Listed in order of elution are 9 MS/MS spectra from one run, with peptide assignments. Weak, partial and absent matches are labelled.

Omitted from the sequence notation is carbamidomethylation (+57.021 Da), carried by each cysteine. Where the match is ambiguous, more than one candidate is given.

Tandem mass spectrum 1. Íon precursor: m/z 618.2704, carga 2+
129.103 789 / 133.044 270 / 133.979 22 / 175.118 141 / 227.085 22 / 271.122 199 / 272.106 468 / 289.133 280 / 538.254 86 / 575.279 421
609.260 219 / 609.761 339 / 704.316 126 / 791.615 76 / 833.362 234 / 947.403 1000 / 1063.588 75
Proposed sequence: CKNEEAEAER
Assignment confidence: 99%
Peak labels:
a1: 133.04
y1: 175.12
b2-18: 271.12
b2-17: 272.11
b2: 289.13
y9^2: 538.25
y5: 575.28
precursor-18^2: 609.26
y6: 704.32
y7: 833.36
y8: 947.40

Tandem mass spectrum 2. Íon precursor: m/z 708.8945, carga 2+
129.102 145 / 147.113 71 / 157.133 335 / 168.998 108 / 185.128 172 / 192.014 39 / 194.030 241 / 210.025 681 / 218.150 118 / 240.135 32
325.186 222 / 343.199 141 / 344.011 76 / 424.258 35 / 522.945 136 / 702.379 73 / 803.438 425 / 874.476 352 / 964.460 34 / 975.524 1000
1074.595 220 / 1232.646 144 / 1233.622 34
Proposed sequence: ALGTVTATNTVNVR
Assignment confidence: 90%
Peak labels:
a2: 157.13
b2: 185.13
b4-18: 325.19
b4: 343.20
b5-18: 424.26
y7: 803.44
y8: 874.48
y9: 975.52
y10: 1074.60

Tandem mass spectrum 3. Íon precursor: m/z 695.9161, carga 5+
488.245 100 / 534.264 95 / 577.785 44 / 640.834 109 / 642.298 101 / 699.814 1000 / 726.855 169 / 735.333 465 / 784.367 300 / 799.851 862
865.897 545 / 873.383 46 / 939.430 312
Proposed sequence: GRRPPDSDVSSEDAEFYDGDHGLKDLESPER
Assignment confidence: 90%
Peak labels:
y4: 488.25
b10^2: 534.26
b11^2: 577.79
y11^2: 640.83
b12^2: 642.30
b13^2: 699.81
y13^2: 726.86
b14^2: 735.33
y14^2: 784.37
b15^2: 799.85
y15^2: 865.90
b16^2: 873.38
y16^2: 939.43

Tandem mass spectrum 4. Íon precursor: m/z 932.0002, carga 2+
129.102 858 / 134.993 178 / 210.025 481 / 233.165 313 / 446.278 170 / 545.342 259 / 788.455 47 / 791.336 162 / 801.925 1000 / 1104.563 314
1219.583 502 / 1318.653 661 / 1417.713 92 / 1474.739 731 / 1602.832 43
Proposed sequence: FIKGVVDSNDLSLNVSR
Assignment confidence: 90%
Peak labels:
a2: 233.17
b4: 446.28
b5: 545.34
y7: 788.46
y15^2: 801.93
y10: 1104.56
y11: 1219.58
y12: 1318.65
y13: 1417.71
y14: 1474.74
y15: 1602.83

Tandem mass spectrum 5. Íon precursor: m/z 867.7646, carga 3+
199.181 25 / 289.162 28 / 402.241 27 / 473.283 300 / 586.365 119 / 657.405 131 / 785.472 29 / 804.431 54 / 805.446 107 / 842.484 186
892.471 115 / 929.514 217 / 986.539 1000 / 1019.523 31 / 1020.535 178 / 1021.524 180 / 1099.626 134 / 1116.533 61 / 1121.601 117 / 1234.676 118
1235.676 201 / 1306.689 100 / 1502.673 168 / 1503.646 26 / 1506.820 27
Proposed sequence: KMSFYMQSLGEEAIGSGQALALNR
Assignment confidence: 90%
Peak labels:
y2: 289.16
y3: 402.24
y4: 473.28
y5: 586.37
y6: 657.41
y7: 785.47
y8: 842.48
y9: 929.51
y10: 986.54
y11: 1099.63
b9: 1116.53
b13: 1502.67

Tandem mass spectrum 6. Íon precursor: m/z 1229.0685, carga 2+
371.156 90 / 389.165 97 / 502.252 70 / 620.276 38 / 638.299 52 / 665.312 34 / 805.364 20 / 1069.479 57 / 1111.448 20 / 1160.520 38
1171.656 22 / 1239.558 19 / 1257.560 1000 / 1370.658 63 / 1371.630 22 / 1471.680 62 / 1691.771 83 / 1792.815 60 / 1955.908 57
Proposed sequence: TDTAIYTGYTIPPFYDSMCLK
Assignment confidence: 90%
Peak labels:
b4-18: 371.16
b4: 389.17
b5: 502.25
y10-18^2: 620.28
y5: 638.30
b6: 665.31
b8-18: 805.36
b10-18: 1069.48
y9: 1160.52
y10-18: 1239.56
y10: 1257.56
y11: 1370.66
y12: 1471.68
y14: 1691.77
y15: 1792.82
y16: 1955.91

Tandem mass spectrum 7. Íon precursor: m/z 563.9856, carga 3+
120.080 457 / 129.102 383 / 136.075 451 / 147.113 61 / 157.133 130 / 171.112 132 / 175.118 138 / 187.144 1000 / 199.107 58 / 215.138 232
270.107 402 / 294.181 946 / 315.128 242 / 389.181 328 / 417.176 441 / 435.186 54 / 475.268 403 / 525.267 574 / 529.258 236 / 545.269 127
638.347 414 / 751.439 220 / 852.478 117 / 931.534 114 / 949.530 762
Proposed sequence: TIANEIVPTILGSSFK
Assignment confidence: 50%
Competing matches: TLANEIVPTILGSSFK (50%)
The I/L forms fit the peaks equally well.
Peak labels (first sequence):
immonium F: 120.08
y1-18: 129.10
y1: 147.11
internal LG: 171.11
a2: 187.14
internal PT: 199.11
b2: 215.14
y2: 294.18
internal ANE: 315.13
y9^2: 475.27
y5: 525.27
b5: 529.26
y6: 638.35
y7: 751.44
y8: 852.48
y9-18: 931.53
y9: 949.53

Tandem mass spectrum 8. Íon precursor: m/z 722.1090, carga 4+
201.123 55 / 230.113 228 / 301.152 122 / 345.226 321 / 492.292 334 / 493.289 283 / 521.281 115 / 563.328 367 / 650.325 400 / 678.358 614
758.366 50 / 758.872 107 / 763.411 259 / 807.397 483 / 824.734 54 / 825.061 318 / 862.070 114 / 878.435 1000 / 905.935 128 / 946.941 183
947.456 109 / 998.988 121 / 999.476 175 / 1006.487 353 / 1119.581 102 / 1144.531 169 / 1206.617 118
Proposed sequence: LATQALYQWHMAQHSLNEIEAQFR
Assignment confidence: 90%
Peak labels:
internal ATQ: 301.15
y4: 521.28
y5: 650.33
y6: 763.41
y20^3: 824.73
y15^2: 905.94
y16^2: 998.99
y8: 1006.49
y9: 1119.58
y18^2: 1144.53
y10: 1206.62

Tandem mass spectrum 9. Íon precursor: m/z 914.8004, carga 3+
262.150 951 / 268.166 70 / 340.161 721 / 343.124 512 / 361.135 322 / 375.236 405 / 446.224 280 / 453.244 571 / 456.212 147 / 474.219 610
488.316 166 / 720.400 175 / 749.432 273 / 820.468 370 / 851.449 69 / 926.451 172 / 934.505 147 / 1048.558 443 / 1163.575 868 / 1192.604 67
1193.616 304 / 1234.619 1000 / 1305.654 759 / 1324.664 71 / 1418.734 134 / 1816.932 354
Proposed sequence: DSTGLPNQLPAVMLAADNNANFLISR
Assignment confidence: 99%
Peak labels:
y2: 262.15
internal GLP: 268.17
internal PNQ: 340.16
b4-18: 343.12
b4: 361.14
y3: 375.24
a5: 446.22
internal LPNQ: 453.24
b5-18: 456.21
b5: 474.22
y4: 488.32
y6: 749.43
y7: 820.47
y16-18^2: 851.45
b9: 926.45
y8: 934.51
y9: 1048.56
y10: 1163.58
b12: 1193.62
y11: 1234.62
y12: 1305.65
b13: 1324.66
y13: 1418.73
y17: 1816.93

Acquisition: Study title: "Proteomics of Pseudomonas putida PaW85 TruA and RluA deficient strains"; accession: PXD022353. Sample species: Pseudomonas putida KT2440. Sample details: strain: PaW85 (KT2440 isogenic); material: whole cells; genotype: rluA deletion; medium: M9 glucose + casamino acids; time: mid-log phase. The proteins had been digested by trypsin. Tandem mass spectra were obtained on LTQ Orbitrap XL.